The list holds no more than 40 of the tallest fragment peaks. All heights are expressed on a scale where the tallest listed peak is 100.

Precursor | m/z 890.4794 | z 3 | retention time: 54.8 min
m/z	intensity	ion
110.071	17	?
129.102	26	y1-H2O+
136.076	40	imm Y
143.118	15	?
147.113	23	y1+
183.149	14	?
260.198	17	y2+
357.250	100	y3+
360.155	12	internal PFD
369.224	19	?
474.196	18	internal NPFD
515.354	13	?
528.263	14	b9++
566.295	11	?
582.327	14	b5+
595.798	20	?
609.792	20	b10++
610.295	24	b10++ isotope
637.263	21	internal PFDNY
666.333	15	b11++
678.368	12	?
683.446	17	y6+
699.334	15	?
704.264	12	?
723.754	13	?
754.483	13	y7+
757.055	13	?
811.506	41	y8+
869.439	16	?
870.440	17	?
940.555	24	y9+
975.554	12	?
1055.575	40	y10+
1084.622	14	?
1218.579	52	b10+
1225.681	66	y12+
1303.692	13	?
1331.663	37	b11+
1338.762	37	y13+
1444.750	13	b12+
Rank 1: PKLENPFDNYIIGLDEGAVNIPLK (possible) / PKLENPFDNYILGLDEGAVNIPLK (possible)
Mass alone cannot separate the I and L versions.

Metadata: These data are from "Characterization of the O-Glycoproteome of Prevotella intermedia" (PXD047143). Sample species: Prevotella intermedia ATCC 25611 = DSM 20706. Sample conditions: strain: ATCC 25611. Proteins were cut into peptides with trypsin. The measurements were made on Orbitrap Fusion Lumos.